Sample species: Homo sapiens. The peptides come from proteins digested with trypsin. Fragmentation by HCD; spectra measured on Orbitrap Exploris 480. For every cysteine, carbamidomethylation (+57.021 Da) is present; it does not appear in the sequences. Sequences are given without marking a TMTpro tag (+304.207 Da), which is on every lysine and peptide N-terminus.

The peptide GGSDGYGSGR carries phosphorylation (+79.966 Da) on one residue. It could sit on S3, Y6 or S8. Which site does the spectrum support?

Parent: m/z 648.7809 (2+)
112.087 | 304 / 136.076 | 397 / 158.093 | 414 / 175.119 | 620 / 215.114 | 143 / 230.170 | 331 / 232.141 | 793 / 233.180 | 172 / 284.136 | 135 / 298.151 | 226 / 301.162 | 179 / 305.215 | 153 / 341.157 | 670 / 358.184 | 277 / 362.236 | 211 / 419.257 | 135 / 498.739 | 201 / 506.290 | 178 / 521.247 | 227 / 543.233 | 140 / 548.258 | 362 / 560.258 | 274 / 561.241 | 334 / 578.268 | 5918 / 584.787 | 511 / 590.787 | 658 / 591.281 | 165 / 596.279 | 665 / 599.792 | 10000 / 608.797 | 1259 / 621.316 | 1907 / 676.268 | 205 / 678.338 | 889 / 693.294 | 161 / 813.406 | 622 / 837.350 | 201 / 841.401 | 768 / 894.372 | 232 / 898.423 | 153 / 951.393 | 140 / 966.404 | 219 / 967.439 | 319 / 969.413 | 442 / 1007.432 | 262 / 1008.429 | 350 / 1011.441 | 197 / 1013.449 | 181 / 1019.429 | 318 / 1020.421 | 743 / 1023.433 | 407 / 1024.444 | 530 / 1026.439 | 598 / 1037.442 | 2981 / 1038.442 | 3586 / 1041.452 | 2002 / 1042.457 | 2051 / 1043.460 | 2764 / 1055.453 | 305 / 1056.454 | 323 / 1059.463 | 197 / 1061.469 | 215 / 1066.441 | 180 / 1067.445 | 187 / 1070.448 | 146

The fragment evidence, b6 at 841.401 and b7 at 898.423, agrees with S8 but not with Y6. Judged by b4 at 621.316, b5 at 678.338 and b6 at 841.401, the fit is to S8 and not to S3. Result: site S8, GGSDGYGS(ph)GR.

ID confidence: secure
Fragment assignments:
mz,ion
112.087,imm(R-NH3)
136.076,imm(Y)
158.093,y1-NH3
175.119,y1
215.114,y2-NH3
232.141,y2
301.162,y3-H3PO4
305.215,whole tag
358.184,y4-H3PO4
362.236,b1
419.257,b2
506.290,b3
521.247,y5-H3PO4
578.268,y6-H3PO4
599.792,precursor-H3PO4^2
621.316,b4
678.338,b5
693.294,y7-H3PO4
813.406,a6
837.350,y9-H3PO4
841.401,b6
898.423,b7
967.439,b8-H3PO4